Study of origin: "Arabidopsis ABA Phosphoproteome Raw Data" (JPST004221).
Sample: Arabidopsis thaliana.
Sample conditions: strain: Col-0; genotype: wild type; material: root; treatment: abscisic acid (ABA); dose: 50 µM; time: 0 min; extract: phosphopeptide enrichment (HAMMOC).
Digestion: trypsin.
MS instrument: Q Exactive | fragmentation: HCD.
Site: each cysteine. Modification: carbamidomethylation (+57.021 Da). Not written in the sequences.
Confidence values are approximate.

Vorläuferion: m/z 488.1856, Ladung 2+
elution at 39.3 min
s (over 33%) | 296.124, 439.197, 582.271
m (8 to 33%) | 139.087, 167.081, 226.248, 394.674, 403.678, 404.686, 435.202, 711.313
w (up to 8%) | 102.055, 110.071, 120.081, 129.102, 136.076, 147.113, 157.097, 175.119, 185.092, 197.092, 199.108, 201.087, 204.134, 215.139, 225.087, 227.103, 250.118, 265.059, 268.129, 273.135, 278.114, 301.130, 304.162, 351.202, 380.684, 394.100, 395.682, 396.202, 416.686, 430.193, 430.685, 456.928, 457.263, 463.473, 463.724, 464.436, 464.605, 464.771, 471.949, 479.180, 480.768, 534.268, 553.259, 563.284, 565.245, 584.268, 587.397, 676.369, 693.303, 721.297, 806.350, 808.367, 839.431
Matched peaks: 102.055 is imm. E; 120.081 is imm. F; 167.081 is b2-H3PO4; 175.119 is y1; 199.108 is internal PE-CO; 227.103 is internal PE; 265.059 is b2; 296.124 is b3-H3PO4; 304.162 is y2; 394.100 is b3; 395.682 is y6-H2O 2+; 404.686 is y6 2+; 435.202 is y3; 439.197 is parent-H3PO4 2+; 479.180 is parent-H2O 2+; 565.245 is y4-NH3; 582.271 is y4; 693.303 is y5-H2O; 711.313 is y5; 808.367 is y6
Suggested sequence: S(+79.97)PEFMER - 99%
Precursor mass error: -0.2 ppm | Backbone bonds with an ion: 6 of 6